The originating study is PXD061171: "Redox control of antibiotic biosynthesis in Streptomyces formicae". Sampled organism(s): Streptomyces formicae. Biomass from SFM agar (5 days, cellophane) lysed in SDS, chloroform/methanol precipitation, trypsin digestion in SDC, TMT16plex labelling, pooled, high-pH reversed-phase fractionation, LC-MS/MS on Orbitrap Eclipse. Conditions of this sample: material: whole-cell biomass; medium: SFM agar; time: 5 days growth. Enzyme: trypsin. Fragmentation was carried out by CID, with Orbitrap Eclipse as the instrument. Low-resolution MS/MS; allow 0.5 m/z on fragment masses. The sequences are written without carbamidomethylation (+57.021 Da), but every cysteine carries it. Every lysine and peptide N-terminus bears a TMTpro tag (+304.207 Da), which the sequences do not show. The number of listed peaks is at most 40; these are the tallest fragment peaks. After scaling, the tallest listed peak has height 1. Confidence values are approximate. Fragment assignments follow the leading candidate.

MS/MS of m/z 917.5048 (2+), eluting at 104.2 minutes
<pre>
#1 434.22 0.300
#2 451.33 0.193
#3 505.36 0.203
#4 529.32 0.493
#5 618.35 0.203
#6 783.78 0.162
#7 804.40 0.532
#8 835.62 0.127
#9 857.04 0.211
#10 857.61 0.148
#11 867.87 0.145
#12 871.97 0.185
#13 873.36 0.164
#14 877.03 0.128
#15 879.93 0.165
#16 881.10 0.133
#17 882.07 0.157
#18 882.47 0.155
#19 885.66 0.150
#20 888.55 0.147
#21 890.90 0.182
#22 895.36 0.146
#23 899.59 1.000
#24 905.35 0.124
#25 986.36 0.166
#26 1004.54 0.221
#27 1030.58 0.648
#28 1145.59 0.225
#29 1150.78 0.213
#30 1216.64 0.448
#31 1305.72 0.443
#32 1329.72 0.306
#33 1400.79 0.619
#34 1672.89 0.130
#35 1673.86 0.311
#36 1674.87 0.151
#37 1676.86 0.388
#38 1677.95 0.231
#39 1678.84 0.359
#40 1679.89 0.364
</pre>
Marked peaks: [(529.32, "y5"), (1030.58, "y9"), (1145.59, "y10 +D"), (1216.64, "y11 +A"), (1329.72, "y12 +L"), (1400.79, "y13 +A"), (434.22, "b1 +E"), (505.36, "b2 +A"), (618.35, "b3 +L"), (804.40, "b5 +AD"), (905.35, "b6 +T"), (1004.54, "b7 +V"), (1305.72, "b9 +WD")]
Peptide matches:
- EALADTVWDLVAAR, probability 99%
Theoretical neutral mass: 1832.9957 Da
Mass error: -0.4 ppm
Intensity explained: 44%
Bond coverage: 8 of 13
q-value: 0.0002
From protein: Coenzyme A biosynthesis bifunctional protein CoaBC (coaBC, A0A291Q443)
Location: 386-399
Species: Streptomyces formicae
Precursor neutral mass: 1832.995 Da